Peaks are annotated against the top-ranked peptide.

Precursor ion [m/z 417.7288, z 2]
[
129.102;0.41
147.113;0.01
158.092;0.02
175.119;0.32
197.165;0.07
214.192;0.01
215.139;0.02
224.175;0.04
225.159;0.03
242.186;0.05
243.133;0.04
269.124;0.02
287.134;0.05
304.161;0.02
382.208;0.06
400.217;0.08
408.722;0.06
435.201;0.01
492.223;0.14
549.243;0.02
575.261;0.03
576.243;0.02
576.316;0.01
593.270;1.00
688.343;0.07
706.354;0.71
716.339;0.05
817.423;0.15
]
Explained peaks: 175.119 y1; 304.161 y2; 435.201 y3; 492.223 y4; 593.270 y5; 706.354 y6; 242.186 b2; 158.092 y1-NH3; 287.134 y2-NH3; 575.261 y5-H2O; 576.243 y5-NH3; 688.343 y6-H2O; 224.175 b2-H2O; 225.159 b2-NH3; 214.192 a2; 408.722 precursor-H2O++; 215.139 internal-LT
Candidates:
1) KLTGMER (very high)
Calculated mass: 833.4429 Da
Intensity explained: 74%
Backbone bonds with an ion: 6 of 6
Species: Homo sapiens

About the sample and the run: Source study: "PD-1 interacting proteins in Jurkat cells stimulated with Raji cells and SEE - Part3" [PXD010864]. The biological source of the sample is Homo sapiens. Recorded for this sample: strain: Jurkat T cells with Raji B cells; material: cell lysate; extract: Strep-Tactin affinity purification of PD-1 complexes. The protease used was trypsin. Measured on Orbitrap Fusion Lumos. Fragment peaks have been charge-reduced to 1+ wherever their charge could be determined.